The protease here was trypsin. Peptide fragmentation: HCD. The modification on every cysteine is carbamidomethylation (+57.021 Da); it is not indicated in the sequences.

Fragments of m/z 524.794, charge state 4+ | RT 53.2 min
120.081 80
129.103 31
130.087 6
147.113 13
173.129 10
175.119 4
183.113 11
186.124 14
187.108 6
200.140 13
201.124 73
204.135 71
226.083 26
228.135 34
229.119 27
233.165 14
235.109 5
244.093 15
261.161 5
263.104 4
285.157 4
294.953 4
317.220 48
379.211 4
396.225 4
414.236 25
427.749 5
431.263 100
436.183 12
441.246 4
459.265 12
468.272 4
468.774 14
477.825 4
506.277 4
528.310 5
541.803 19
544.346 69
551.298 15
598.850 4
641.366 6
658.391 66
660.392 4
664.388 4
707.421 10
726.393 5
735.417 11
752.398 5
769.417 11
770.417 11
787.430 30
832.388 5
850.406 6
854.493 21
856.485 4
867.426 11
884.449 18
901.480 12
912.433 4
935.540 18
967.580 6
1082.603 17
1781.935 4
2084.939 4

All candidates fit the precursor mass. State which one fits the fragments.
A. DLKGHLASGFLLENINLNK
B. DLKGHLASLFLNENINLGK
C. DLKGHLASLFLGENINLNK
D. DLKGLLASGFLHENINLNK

Best fit: B
The b and y ion matches total 6 for A, 17 for B, 11 for C and 3 for D.

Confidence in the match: 99%
Fragment matches:
ion	m/z
y4	431.263
imm F	120.081
a2	201.124
y2	204.135
y5	544.346
y6	658.391
y3	317.220
int LN	228.135
y1-H2O	129.103
y7	787.430
b2	229.119
int NE-H2O	226.083
b4	414.236
b10^2	541.803
b9	935.540
y8-NH3	884.449
b10	1082.603
b5	551.298
int NE	244.093
y2-H2O	186.124
int LF-CO	233.165
int LN-CO	200.140
y1	147.113
y8	901.480
b9-H2O^2	459.265
y7-NH3	770.417
b7	735.417
y7-H2O	769.417
a7	707.421
y2-NH3	187.108
y1-NH3	130.087
y6-NH3	641.366
int LF	261.161
int GHLA	379.211
b6	664.388
int NLG	285.157
b4-H2O	396.225
b9^2	468.272